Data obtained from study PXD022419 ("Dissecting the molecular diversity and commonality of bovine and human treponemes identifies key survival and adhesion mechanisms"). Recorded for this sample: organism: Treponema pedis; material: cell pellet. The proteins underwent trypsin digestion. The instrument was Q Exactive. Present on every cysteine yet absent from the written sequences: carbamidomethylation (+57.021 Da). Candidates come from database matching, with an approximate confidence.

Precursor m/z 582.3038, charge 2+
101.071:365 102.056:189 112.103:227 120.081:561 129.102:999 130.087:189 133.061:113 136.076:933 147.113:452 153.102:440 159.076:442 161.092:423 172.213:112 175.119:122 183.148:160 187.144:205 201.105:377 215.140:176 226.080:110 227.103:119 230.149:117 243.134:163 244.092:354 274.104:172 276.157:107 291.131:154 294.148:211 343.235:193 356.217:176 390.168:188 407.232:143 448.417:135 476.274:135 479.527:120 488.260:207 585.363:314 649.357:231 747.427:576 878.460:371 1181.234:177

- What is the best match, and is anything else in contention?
    TGDQILELM(ox)K, 99%

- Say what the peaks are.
  101.071	imm Q
102.056	imm E
129.102	y1-18
130.087	y1-17
147.113	y1
159.076	b2
230.149	y2-64
274.104	b3
294.148	y2
343.235	y3-64
407.232	y3
585.363	y5-64
649.357	y5

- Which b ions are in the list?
  b2 and b3.

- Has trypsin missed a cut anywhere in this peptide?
  No site was missed.